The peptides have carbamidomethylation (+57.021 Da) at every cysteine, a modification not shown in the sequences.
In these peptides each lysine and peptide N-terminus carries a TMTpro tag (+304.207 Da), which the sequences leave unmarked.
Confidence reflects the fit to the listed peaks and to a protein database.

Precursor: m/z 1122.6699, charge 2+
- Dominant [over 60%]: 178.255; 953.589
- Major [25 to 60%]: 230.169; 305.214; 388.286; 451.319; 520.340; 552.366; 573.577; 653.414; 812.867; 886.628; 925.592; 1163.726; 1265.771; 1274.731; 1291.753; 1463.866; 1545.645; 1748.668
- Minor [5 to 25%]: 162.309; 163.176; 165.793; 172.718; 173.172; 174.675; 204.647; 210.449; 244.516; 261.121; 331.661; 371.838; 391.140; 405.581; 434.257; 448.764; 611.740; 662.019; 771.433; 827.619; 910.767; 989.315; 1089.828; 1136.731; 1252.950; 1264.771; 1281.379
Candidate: ESKPLTAQQTTK
Assignment confidence: high
Mods: only the fixed ones; Chemical formula: C80[13C]21H173N19[15N]6O30; Matched intensity: 38%; Bonds covered: 8 of 11; From protein: Fibronectin (FN1, P02751); Neutral mass: 2243.325 Da
Ions assigned:
mz,ion
305.214,cleaved tag
434.257,b1
451.319,y1
552.366,y2
653.414,y3
925.592,a3
953.589,b3
1163.726,b5
1264.771,b6
1265.771,b6 iso1
1274.731,y9-NH3
1291.753,y9
1463.866,b8

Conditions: This one is from Homo sapiens. Recorded for this sample: strain: IMR-90; material: lung fibroblast culture supernatant (secretome); method: TMT multiplexed, Orbitrap Fusion Lumos; extract: tryptic peptides. The peptides come from proteins digested with trypsin.